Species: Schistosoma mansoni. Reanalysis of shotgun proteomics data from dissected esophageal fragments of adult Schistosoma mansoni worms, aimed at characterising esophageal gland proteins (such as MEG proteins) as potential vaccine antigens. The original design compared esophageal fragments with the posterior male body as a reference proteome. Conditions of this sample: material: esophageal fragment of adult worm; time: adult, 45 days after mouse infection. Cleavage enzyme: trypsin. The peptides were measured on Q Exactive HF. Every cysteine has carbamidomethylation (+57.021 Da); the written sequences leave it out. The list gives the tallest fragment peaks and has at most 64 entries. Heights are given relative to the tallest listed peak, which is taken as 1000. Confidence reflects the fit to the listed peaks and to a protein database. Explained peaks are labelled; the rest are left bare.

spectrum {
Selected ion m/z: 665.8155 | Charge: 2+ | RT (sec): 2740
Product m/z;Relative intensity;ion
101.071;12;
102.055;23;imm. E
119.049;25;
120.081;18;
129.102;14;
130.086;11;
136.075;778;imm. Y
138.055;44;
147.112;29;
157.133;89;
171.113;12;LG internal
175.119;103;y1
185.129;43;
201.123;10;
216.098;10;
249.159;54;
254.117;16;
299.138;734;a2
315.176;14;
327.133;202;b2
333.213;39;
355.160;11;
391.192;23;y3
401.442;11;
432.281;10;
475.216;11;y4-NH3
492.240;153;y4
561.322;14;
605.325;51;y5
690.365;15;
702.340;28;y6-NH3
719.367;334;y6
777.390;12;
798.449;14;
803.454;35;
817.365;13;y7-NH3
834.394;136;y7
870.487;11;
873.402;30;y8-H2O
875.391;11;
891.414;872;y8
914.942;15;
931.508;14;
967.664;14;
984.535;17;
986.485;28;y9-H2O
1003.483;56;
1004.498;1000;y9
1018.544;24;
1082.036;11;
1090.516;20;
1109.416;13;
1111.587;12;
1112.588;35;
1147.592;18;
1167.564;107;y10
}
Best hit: YYLGDNLTSER - firm, 99%
PTMs: none | Calculated monoisotopic mass: 1329.6201 Da | Mass error: -2.7 ppm | Intensity explained: 85% | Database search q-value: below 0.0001